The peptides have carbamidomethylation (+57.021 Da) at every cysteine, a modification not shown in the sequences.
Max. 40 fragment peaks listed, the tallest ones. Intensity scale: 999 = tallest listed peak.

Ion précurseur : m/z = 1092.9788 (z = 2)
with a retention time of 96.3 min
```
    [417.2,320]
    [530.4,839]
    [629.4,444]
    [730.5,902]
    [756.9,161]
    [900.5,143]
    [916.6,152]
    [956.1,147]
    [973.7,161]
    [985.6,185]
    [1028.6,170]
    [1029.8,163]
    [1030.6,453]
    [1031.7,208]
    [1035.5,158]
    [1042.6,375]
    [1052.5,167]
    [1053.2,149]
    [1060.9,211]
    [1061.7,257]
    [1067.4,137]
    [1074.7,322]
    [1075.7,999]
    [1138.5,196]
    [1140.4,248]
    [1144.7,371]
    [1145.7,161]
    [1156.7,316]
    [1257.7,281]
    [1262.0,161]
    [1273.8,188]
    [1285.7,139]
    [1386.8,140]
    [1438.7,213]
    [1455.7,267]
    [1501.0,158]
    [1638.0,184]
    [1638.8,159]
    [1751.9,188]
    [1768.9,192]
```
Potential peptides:
* (+27.99)-VYCDMNTENGGWTVIQNR, 0.70
Ion assignments:
m/z 417.2: y3
m/z 530.4: y4
m/z 629.4: y5
m/z 730.5: y6
m/z 916.6: y7
m/z 973.7: y8
m/z 1030.6: y9
m/z 1031.7: y9 isotope
m/z 1138.5: b9-NH3
m/z 1144.7: y10
m/z 1145.7: y10 isotope
m/z 1273.8: y11
m/z 1455.7: b12
m/z 1768.9: b15

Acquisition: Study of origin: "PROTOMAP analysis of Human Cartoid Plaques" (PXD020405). Species: Homo sapiens. Conditions of this sample: material: carotid atherosclerotic plaque tissue; clinical group: carotid atherosclerosis; method: SDS-PAGE in-gel tryptic digest, label-free LC-MS/MS; fraction: gel band 9. Proteolysis was carried out with trypsin. Peptide fragmentation: CID. Low-resolution MS/MS; allow 0.5 m/z on fragment masses.